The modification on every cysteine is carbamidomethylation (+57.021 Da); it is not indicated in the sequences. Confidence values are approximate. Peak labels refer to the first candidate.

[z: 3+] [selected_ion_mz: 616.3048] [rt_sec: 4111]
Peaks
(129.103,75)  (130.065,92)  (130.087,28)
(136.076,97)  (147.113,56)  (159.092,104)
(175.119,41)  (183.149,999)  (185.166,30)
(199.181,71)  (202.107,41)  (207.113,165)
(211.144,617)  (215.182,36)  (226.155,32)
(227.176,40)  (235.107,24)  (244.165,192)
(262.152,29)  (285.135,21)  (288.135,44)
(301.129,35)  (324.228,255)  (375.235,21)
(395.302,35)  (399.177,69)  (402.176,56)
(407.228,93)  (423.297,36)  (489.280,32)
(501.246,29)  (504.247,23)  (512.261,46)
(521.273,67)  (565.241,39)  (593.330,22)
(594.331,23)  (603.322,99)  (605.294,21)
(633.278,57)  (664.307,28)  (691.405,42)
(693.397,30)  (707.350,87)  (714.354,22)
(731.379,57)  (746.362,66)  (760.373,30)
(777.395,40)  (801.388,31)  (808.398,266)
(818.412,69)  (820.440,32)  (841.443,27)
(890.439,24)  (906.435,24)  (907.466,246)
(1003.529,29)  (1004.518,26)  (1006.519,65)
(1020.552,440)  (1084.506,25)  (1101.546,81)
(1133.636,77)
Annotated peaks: 175.119 -> y1 +R | 262.152 -> y2 +S | 375.235 -> y3 +I | 489.280 -> y4 +N | 603.322 -> y5 +N | 731.379 -> y6 +Q | 818.412 -> y7 +S | 1101.546 -> y9 +PW | 235.107 -> b2 +SF | 633.278 -> b5 +NFH | 746.362 -> b6 +I | 714.354 -> y6-NH3 | 801.388 -> y7-NH3 | 207.113 -> a2 | 159.092 -> imm W
Top hit: SFNFHIPWSQNNISR - 99%
Molecular formula: C84H119N25O23
Theoretical neutral mass: 1845.8911 Da
Precursor mass error: +0.8 ppm
Matched intensity: 16%
Cleavages seen: 10 of 14
Protein: NADH dehydrogenase subunit 9 (nad9, E6ZES7)
Neutral mass: 1845.893 Da

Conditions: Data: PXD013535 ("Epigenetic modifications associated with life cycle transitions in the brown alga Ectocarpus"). Species: Ectocarpus siliculosus. Sample conditions: strain: Ec32; material: histones from isolated nuclei; extract: acid-extracted histones, SDS-PAGE gel band, protease digest. Enzymatic digestion was performed using trypsin. MS/MS on Q Exactive HF-X, fragmentation by HCD.